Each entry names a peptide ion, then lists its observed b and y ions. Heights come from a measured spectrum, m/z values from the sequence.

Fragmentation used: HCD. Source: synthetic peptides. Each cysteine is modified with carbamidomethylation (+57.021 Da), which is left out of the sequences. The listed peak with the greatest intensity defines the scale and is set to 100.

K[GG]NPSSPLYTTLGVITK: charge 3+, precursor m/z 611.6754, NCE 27
147.113 6 y1
248.160 20 y2
357.188 20 b2
361.245 15 y3
363.182 13 b6²⁺
366.237 2 y7²⁺
416.761 4 y8²⁺
419.725 7 b7²⁺
460.313 8 y4
498.292 7 y9²⁺
501.256 13 b8²⁺
517.334 75 y5
541.273 4 b4
551.780 7 b9²⁺
602.304 2 b10²⁺
603.361 10 y11²⁺
628.305 54 b5
630.419 59 y6
658.846 2 b11²⁺
687.357 3 b12²⁺
725.358 9 b6
731.466 72 y7
738.919 7 y14²⁺
832.514 89 y8
838.442 100 b7
995.577 58 y9
1001.505 22 b8
1102.553 3 b9
1108.661 6 y10
1203.600 2 b10
1205.714 3 y11

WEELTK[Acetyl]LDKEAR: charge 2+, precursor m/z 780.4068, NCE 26
175.119 11 y1
246.156 52 y2
316.129 46 b2
375.199 7 y3
445.172 56 b3
501.783 10 y8²⁺
503.294 38 y4
558.325 25 y9²⁺
618.321 30 y5
622.846 100 y10²⁺
687.367 49 y11²⁺
731.405 52 y6
829.409 8 b6
901.510 63 y7
1115.642 32 y9
1244.684 73 y10
1314.658 31 b10
1373.727 9 y11

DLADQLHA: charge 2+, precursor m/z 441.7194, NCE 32
227.114 82 y2
229.118 43 b2
300.155 3 b3
340.198 21 y3
468.257 9 y4
583.283 40 y5
654.321 100 y6

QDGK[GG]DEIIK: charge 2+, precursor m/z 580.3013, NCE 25
147.113 100 y1
244.093 25 b2
260.197 53 y2
301.114 2 b3
373.281 19 y3
430.248 15 y6²⁺
450.707 2 b7²⁺
458.759 39 y7²⁺
502.324 32 y4
507.249 3 b8²⁺
516.272 10 y8²⁺
617.350 61 y5
658.279 2 b5
859.488 5 y6
900.406 12 b7
916.510 47 y7
1013.490 14 b8
1031.537 19 y8

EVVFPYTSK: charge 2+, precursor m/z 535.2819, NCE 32
147.113 3 y1
229.118 22 b2
234.145 5 y2
298.158 8 y5²⁺
328.187 5 b3
335.193 15 y3
371.692 8 y6²⁺
498.256 7 y4
595.309 100 y5
742.377 40 y6
841.445 28 y7

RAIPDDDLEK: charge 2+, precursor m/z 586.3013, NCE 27
147.113 62 y1
228.146 2 b2
276.155 31 y2
277.158 2 b5²⁺
341.230 30 b3
389.239 43 y3
392.185 4 b7²⁺
448.727 3 b8²⁺
504.266 30 y4
513.249 2 b9²⁺
553.309 39 b5
619.293 32 y5
668.336 39 b6
734.320 1 y6
783.363 100 b7
831.373 17 y7
896.447 49 b8
944.457 2 y8
1015.494 6 y9
1025.490 75 b9

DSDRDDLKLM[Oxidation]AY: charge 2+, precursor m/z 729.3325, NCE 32
182.081 22 y1
203.066 4 b2
253.118 15 y2
400.154 20 y3
473.217 6 b8²⁺
474.194 7 b4
513.238 5 y4
529.759 37 b9²⁺
570.790 6 y9²⁺
589.221 19 b5
603.277 21 b10²⁺
638.796 10 b11²⁺
641.333 5 y5
671.819 7 y11²⁺
704.248 100 b6
754.417 5 y6
817.332 88 b7
945.427 89 b8
1058.511 27 b9

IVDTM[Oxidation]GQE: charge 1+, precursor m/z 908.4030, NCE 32
213.160 56 b2
276.119 44 y2
328.187 72 b3
429.234 100 b4
480.176 67 y4
576.270 28 b5
581.224 49 y5
633.291 22 b6

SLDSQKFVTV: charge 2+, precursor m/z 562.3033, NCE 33
118.086 32 y1
201.123 82 b2
219.134 100 y2
316.150 28 b3
403.182 7 b4
531.241 13 b5
593.366 14 y5
659.336 14 b6
721.424 4 y6
806.404 68 b7
808.456 10 y7
905.473 41 b8
923.483 28 y8
1006.520 9 b9

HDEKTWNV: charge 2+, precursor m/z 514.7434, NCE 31
118.086 12 y1
232.129 44 y2
253.093 100 b2
382.136 36 b3
399.182 43 b6²⁺
456.204 36 b7²⁺
510.231 40 b4
611.278 24 b5
647.351 6 y5
776.394 16 y6
797.358 31 b6
891.421 38 y7

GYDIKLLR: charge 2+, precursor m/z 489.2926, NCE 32
175.119 21 y1
221.092 31 b2
265.195 6 y4²⁺
288.203 15 y2
321.737 23 y5²⁺
336.119 65 b3
379.250 25 y6²⁺
401.287 52 y3
449.203 3 b4
460.782 16 y7²⁺
529.382 100 y4
642.466 51 y5
690.382 3 b6
757.493 88 y6